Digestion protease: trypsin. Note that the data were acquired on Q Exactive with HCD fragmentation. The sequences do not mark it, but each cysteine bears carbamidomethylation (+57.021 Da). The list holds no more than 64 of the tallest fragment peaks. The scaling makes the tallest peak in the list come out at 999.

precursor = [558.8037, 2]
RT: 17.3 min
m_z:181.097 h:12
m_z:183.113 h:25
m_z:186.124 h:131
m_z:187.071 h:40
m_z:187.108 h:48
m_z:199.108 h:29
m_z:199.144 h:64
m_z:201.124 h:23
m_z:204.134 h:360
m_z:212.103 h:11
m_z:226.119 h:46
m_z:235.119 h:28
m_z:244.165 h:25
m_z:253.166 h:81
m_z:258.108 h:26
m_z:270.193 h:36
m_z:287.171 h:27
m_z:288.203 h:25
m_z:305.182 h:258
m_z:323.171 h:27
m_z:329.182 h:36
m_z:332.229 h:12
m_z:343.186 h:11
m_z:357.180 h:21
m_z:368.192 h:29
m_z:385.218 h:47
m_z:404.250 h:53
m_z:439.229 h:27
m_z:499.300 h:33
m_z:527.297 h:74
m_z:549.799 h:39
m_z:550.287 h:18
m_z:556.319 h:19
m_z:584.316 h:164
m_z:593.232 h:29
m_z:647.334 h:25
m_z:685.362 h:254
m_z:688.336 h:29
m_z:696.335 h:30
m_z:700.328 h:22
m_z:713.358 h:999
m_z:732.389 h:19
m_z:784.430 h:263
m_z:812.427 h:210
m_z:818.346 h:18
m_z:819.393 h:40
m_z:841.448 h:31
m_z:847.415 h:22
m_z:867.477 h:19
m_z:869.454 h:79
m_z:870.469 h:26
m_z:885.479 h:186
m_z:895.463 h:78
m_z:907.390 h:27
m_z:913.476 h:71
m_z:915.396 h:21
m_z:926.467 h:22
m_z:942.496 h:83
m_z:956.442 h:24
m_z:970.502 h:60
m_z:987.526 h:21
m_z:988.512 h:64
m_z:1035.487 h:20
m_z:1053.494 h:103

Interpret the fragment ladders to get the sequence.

Precursor neutral mass is 1115.593 Da (m/z 558.8037, charge state 2+).

y series (read from the C-terminus; start 19.018, water plus a proton):
y2 204.134: +185.116 = perhaps G + K (order unknown)
y3 305.182: +101.048 = T
y4 404.250: +99.068 = V
y? 732.389: +328.139 = an unresolved gap
y? 847.415: +115.026 = D
Beyond the last y ion, up to the whole peptide (MH+): 269.19 = perhaps L/I + R (order unknown)

Stepping through the b ions from the N-terminus, beginning from a proton (1.007):
b2 270.193: +269.186 = perhaps L/I + R (order unknown)
b3 385.218: +115.025 = D
b5 527.297: +142.079 = perhaps A + A
b6 584.316: +57.019 = G
b7 713.358: +129.042 = E
b8 812.427: +99.069 = V
b9 913.476: +101.049 = T
b10 970.502: +57.026 = G
Beyond the last b ion, up to the whole peptide (MH+, less water): 128.09 = K

That gives <269.186>D<142.079>GEVTGK; these steps do not settle the rest.

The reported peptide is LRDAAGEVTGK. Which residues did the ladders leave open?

269.186 = LR (calculated 269.185)
142.079 = AA (calculated 142.074)
Calculated mass 1115.593 Da; observed 1115.593 Da.

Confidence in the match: 99%
Marked peaks:
- b7, 713.358
- y2, 204.134
- a8, 784.430
- y3, 305.182
- a7, 685.362
- b8, 812.427
- a9, 885.479
- b6, 584.316
- y2-H2O, 186.124
- a10, 942.496
- b2-NH3, 253.166
- b9-H2O, 895.463
- b5, 527.297
- b9, 913.476
- b10, 970.502
- y4, 404.250
- y2-NH3, 187.108
- b3, 385.218
- int DA, 187.071
- precursor-H2O²⁺, 549.799
- b2, 270.193
- a5, 499.300
- b7-NH3, 696.335
- b3-NH3, 368.192
- b4-NH3, 439.229
- y3-H2O, 287.171
- int DAA, 258.108
- int VT-H2O, 183.113
- int VT, 201.124
- y9, 847.415
- b7²⁺, 357.180
- a6, 556.319
- y8, 732.389
- precursor-NH3²⁺, 550.287